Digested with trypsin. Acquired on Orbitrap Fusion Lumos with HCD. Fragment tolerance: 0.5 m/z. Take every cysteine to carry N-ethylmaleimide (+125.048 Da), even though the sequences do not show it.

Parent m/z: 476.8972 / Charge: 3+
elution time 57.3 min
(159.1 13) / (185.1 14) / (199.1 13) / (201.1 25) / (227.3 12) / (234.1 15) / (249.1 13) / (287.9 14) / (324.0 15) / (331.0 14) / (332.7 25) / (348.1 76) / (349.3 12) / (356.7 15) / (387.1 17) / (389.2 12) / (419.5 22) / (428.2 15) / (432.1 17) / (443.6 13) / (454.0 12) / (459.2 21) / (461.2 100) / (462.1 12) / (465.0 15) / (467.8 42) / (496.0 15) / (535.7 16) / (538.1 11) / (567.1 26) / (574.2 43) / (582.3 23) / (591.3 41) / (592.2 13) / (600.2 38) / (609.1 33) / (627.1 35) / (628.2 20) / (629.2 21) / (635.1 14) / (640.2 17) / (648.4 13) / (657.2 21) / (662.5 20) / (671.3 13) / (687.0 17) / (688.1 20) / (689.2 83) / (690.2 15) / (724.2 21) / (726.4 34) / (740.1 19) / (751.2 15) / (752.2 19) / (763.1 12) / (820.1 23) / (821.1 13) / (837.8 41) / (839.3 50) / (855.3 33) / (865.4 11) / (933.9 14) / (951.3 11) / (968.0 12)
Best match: DNEHLMDLLNSK (99%)
Modified residues: none; Precursor mass error: -1.2 ppm; Cleavages seen: 9 of 11; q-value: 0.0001; Residues the ladder does not order: H4-L5, S11-K12
Peak annotations:
234.1: y(2)
331.0: a(3) or y(3)-NH3
348.1: y(3)
428.2: b(7)²⁺
461.2: y(4)
462.1: y(4) M+1
535.7: y(9)²⁺
574.2: y(5)
600.2: y(10)²⁺
609.1: b(5)
657.2: y(11)²⁺
689.2: y(6)
690.2: y(6) M+1
740.1: b(6)
855.3: b(7)